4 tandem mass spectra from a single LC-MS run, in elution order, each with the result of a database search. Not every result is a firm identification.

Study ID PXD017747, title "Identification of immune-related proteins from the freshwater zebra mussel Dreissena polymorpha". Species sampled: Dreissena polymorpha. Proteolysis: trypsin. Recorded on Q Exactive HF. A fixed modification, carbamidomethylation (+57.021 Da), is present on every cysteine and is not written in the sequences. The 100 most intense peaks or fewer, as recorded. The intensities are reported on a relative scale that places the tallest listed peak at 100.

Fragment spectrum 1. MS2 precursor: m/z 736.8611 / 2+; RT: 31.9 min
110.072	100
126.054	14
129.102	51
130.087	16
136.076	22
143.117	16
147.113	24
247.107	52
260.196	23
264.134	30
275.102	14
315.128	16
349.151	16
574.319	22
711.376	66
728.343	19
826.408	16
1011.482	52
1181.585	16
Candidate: QYGIGQN(deam)HGQEIK
Estimated probability: 0.98
PTMs: deamidation on N7
Precursor error: +1.4 ppm
Marked peaks: 147.113: y1+, 260.196: y2+, 574.319: y5+, 711.376: y6+, 826.408: y7+, 1011.482: y9+, 1181.585: y11+, 349.151: b3+, 129.102: y1-H2O+, 130.087: y1-NH3+, 275.102: b2-NH3+, 264.134: a2+, 728.343: precursor-NH3++, 315.128: int. GQE, 110.072: immonium H, 136.076: immonium Y

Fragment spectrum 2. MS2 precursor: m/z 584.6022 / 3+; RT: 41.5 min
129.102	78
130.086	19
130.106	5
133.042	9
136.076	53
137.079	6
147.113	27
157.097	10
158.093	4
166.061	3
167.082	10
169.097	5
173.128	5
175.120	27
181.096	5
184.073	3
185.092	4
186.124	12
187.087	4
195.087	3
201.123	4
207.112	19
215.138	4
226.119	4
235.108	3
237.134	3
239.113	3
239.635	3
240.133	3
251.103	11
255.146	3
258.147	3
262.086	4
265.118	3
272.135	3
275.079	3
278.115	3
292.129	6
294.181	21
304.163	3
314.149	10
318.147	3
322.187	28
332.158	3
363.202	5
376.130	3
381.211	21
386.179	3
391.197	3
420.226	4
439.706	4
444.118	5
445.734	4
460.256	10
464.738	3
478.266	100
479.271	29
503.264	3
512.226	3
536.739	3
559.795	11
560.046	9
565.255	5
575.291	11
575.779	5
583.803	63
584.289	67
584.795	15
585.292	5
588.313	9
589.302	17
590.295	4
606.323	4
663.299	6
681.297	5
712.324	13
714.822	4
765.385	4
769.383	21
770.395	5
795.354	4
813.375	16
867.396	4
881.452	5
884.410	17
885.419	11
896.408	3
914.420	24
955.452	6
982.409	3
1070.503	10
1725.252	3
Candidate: GKSFTCNADYQPSFK at M+2
Estimated probability: 0.98
PTMs: only the fixed ones
Marked peaks: 147.113: y1+, 294.181: y2+, 381.211: y3+, 478.266: y4+, 239.635: y4++, 606.323: y5+, 769.383: y6+, 884.410: y7+, 955.452: y8+, 186.124: b2+, 420.226: b4+, 681.297: b6+, 795.354: b7+, 129.102: y1-H2O+, 130.086: y1-NH3+, 363.202: y3-H2O+, 460.256: y4-H2O+, 588.313: y5-H2O+, 589.302: y5-NH3+, 867.396: y7-NH3+, 169.097: b2-NH3+, 255.146: b3-H2O+, 503.264: b5-H2O+, 663.299: b6-H2O+, 157.097: int. PS-CO, 167.082: int. PS-H2O, 185.092: int. PS, 207.112: int. SF-CO, 226.119: int. QP, 235.108: int. SF, 262.086: int. TC, 275.079: int. CN, 292.129: int. YQ, 314.149: int. PSF-H2O, 332.158: int. PSF, 376.130: int. TCN, 133.042: immonium C(cam), 136.076: immonium Y, 130.106: y1-H2O+ isotope, 137.079: immonium Y isotope, 479.271: y4+ isotope, 885.419: y7+ isotope

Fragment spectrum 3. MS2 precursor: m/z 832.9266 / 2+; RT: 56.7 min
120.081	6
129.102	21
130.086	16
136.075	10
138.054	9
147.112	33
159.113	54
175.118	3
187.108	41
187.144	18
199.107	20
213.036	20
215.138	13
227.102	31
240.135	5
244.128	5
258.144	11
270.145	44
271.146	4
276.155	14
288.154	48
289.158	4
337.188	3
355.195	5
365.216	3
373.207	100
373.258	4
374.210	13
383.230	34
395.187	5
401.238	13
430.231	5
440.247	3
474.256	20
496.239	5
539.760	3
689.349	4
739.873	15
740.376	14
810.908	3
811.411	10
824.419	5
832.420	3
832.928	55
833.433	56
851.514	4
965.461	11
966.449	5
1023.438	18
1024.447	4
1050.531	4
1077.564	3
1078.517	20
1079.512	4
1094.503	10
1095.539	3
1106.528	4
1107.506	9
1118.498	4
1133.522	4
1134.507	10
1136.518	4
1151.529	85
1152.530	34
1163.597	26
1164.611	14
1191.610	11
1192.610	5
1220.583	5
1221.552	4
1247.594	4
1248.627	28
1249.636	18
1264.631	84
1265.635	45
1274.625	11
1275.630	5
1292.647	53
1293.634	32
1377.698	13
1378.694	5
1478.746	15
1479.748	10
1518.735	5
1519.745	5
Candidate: SVTLLGENNQITPEK plus a sodium ion in place of a proton (+21.982 Da), site not determined
Estimated probability: 0.90
Marked peaks: 147.112: y1+, 276.155: y2+, 373.207: y3+, 474.256: y4+, 1094.503: y9+, 1151.529: y10+, 1377.698: y12+, 689.349: y12++, 1478.746: y13+, 739.873: y13++, 187.108: b2+, 288.154: b3+, 401.238: b4+, 1078.517: b10+, 1191.610: b11+, 1292.647: b12+, 1518.735: b14+, 129.102: y1-H2O+, 130.086: y1-NH3+, 258.144: y2-H2O+, 355.195: y3-H2O+, 1133.522: y10-H2O+, 1134.507: y10-NH3+, 1247.594: y11-NH3+, 270.145: b3-H2O+, 383.230: b4-H2O+, 1274.625: b12-H2O+, 159.113: a2+, 1163.597: a11+, 824.419: precursor-NH3++, 832.928: precursor++, 187.144: int. TL-CO, 199.107: int. TP, 215.138: int. TL, 227.102: int. PE, 440.247: int. QITP, 271.146: b3-H2O+ isotope, 289.158: b3+ isotope, 374.210: y3+ isotope, 740.376: y13++ isotope, 833.433: precursor++ isotope, 1079.512: b10+ isotope, 1152.530: y10+ isotope, 1192.610: b11+ isotope, 1275.630: b12-H2O+ isotope, 1378.694: y12+ isotope, 1479.748: y13+ isotope, 1519.745: b14+ isotope

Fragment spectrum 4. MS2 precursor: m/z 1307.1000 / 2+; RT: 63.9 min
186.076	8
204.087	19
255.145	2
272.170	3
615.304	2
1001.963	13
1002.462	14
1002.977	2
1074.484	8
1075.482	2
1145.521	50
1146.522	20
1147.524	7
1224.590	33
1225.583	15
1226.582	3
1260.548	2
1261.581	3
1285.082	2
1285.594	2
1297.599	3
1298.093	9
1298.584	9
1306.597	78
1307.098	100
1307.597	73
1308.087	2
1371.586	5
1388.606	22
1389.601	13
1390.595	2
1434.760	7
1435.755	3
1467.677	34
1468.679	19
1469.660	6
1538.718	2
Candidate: CRNEEVIFQGFSANSVGGAGGQDGR at M+1
Estimated probability: 0.35
Marked peaks: 1074.484: y12+, 1145.521: y13+, 1467.677: b12+, 1538.718: b13+, 1297.599: precursor-H2O++, 1298.093: precursor-NH3++, 1306.597: precursor++, 1075.482: y12+ isotope, 1146.522: y13+ isotope, 1147.524: y13+ 2nd isotope, 1298.584: precursor-NH3++ isotope, 1307.098: precursor++ isotope, 1307.597: precursor++ 2nd isotope, 1308.087: precursor++ 3rd isotope, 1468.679: b12+ isotope